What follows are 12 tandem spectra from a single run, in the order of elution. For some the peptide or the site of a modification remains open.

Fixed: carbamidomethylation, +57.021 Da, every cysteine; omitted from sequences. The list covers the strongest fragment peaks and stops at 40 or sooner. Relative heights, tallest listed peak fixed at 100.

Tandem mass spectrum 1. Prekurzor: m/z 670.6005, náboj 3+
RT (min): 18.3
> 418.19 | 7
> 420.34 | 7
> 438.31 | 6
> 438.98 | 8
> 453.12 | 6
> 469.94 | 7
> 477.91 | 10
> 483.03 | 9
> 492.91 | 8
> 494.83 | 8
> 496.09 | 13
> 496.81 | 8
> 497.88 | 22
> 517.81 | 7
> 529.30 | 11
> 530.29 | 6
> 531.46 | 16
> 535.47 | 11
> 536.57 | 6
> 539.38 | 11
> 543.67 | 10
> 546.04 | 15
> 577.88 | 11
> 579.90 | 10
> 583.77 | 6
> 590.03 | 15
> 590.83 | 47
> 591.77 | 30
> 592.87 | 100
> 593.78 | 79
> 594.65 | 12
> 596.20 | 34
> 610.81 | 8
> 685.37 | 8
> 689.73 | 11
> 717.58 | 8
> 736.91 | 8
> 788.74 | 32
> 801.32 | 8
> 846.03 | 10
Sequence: unassigned
Measured neutral mass: 2008.780 Da

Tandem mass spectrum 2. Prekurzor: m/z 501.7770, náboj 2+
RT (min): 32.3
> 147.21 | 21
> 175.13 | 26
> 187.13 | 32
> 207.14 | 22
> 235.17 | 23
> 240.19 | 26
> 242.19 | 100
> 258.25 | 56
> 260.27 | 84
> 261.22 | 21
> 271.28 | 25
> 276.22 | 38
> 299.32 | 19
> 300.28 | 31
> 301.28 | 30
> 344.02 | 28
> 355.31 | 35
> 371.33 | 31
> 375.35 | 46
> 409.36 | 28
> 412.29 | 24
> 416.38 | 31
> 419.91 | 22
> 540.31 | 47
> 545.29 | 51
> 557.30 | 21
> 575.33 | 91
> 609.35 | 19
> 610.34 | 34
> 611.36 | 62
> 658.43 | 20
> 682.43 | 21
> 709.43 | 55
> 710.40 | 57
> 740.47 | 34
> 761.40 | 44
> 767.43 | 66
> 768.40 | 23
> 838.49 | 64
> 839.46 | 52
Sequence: unidentified
Measured neutral mass: 1001.539 Da

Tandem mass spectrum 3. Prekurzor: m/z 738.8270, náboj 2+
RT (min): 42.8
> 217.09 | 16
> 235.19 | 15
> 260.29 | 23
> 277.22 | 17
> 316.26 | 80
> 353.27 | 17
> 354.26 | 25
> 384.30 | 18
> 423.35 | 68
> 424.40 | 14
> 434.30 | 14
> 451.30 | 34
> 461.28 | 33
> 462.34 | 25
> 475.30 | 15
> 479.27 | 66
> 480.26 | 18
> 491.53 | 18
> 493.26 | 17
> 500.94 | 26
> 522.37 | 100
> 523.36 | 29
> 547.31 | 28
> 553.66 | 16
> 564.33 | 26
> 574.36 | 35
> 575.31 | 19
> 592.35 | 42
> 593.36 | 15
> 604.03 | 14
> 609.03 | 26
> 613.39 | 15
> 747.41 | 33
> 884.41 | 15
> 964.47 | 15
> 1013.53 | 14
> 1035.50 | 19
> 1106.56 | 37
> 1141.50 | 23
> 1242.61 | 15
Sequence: no reliable match
Measured neutral mass: 1475.639 Da

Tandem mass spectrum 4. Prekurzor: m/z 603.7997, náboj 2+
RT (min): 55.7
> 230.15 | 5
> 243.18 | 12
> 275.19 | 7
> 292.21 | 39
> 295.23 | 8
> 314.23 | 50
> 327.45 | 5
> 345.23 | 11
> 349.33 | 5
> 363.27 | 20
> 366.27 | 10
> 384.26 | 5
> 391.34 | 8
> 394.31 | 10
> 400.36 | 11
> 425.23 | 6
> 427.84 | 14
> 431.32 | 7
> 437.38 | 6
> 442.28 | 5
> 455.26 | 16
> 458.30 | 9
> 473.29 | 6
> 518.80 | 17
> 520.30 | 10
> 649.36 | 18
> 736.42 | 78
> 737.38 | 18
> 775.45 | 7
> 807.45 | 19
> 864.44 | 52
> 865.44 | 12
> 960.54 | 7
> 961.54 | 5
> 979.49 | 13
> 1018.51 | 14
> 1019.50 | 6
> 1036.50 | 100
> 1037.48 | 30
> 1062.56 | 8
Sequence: not identified
Measured neutral mass: 1205.585 Da

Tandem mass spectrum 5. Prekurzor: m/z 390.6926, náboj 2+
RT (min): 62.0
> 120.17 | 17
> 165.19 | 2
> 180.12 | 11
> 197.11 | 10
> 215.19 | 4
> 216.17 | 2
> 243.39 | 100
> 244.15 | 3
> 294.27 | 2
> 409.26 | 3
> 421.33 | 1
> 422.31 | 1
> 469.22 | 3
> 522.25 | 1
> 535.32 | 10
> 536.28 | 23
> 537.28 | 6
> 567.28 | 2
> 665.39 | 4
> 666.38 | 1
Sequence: LEEFSGV
Confidence in the match: 30%
Alternatives: n/a
Measured neutral mass: 779.371 Da
Annotated peaks: [(243.39, "b2"), (120.17, "immonium F"), (215.19, "a2"), (409.26, "y4")]

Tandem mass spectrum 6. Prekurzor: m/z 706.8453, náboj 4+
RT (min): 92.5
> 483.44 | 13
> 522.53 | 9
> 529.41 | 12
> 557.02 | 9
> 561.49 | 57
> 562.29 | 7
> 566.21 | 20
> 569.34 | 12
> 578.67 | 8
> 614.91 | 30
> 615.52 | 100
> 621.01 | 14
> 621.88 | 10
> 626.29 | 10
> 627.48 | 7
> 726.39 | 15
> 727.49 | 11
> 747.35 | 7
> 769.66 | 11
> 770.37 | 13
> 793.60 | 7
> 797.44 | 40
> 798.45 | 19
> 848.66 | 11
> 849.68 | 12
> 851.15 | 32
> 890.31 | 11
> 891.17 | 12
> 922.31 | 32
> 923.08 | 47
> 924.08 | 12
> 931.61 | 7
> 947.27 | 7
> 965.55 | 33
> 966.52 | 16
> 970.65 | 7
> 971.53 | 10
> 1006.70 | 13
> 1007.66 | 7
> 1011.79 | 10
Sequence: not identified
Measured neutral mass: 2823.352 Da

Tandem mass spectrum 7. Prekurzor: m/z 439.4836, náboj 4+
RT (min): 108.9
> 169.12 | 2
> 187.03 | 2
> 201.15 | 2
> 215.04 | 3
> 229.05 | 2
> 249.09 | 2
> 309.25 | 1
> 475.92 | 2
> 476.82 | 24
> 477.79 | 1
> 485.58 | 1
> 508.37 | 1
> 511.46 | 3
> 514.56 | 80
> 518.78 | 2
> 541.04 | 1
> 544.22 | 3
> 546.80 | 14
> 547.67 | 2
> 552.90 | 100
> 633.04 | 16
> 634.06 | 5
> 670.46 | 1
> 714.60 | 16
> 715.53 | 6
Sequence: unassigned
Measured neutral mass: 1753.905 Da

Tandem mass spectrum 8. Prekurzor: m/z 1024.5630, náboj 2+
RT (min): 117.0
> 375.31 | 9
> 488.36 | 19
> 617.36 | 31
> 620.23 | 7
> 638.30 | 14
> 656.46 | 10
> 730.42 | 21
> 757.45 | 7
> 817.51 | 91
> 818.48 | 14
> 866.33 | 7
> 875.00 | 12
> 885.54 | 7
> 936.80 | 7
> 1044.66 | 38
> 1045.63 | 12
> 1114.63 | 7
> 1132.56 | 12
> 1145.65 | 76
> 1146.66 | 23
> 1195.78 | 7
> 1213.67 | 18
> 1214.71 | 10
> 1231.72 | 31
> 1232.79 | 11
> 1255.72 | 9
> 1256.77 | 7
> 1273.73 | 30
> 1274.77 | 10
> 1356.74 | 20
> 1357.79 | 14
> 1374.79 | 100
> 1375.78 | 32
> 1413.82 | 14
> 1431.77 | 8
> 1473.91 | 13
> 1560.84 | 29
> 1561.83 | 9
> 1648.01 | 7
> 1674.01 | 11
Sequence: none found
Measured neutral mass: 2047.111 Da

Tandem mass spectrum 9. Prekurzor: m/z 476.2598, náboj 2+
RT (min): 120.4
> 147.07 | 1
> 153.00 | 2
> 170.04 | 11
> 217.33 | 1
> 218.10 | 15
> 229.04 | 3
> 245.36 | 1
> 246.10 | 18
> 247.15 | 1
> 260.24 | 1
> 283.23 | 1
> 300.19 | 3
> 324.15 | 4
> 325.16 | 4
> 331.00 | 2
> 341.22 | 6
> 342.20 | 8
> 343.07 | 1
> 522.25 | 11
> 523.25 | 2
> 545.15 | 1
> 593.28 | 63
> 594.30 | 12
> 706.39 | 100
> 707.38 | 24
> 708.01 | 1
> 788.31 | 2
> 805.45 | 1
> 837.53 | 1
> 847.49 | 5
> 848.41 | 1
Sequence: KDYDALVK
Confidence in the match: 90%
Alternatives: n/a
Modifications: none | Mass error: -2.4 ppm | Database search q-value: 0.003 | Measured neutral mass: 950.505 Da
Annotated peaks: [(706.39, "b6"), (593.28, "b5"), (707.38, "b6 iso1"), (246.10, "y2"), (594.30, "b5 iso1"), (522.25, "b4"), (342.20, "y3-NH3"), (341.22, "y3-H2O"), (229.04, "y2-NH3"), (523.25, "b4 iso1"), (147.07, "y1")]

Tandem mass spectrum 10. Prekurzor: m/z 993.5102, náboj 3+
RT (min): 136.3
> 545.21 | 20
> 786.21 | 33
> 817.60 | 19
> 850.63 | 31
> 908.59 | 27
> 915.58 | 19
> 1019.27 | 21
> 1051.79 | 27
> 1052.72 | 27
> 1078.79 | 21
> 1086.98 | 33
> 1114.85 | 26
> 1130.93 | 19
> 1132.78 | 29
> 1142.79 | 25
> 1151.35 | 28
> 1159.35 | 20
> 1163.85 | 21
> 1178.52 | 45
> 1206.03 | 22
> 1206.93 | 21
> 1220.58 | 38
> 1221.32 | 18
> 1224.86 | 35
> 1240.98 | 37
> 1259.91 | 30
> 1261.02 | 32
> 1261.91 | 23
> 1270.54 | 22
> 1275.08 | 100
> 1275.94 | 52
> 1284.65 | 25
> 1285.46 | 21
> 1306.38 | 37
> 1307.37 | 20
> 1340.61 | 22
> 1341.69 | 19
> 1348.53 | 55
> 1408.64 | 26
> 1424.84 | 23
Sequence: unknown
Measured neutral mass: 2977.509 Da

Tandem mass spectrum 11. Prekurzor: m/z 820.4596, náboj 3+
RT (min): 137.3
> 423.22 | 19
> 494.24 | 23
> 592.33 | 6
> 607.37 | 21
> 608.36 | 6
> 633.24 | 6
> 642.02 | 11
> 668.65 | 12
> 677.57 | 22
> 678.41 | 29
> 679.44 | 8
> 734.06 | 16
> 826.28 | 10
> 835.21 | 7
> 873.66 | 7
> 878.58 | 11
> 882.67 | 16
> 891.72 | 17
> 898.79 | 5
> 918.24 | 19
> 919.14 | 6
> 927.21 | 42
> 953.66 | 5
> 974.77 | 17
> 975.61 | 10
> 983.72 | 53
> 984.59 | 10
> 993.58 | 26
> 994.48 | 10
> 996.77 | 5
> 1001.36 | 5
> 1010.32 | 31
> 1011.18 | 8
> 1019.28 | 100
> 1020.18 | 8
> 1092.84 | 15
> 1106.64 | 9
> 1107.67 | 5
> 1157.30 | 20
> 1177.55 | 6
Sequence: unidentified
Measured neutral mass: 2458.357 Da

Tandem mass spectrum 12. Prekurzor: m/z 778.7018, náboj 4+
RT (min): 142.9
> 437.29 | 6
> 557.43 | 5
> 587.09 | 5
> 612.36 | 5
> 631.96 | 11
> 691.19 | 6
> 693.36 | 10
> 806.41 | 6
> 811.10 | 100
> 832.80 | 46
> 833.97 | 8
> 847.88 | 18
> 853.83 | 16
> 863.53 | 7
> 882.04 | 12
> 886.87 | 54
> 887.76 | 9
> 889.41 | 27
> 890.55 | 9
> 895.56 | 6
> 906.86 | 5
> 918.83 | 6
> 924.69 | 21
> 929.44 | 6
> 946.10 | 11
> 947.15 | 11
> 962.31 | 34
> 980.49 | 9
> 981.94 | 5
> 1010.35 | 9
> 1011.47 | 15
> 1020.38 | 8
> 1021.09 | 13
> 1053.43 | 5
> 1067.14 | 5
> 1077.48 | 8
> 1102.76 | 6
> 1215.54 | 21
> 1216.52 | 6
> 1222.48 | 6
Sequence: unknown
Measured neutral mass: 3110.778 Da

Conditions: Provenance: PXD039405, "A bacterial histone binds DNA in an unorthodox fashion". Proteins were subjected to digestion with trypsin. Spectra were acquired by CID fragmentation. Fragment m/z values are accurate only to about 0.5.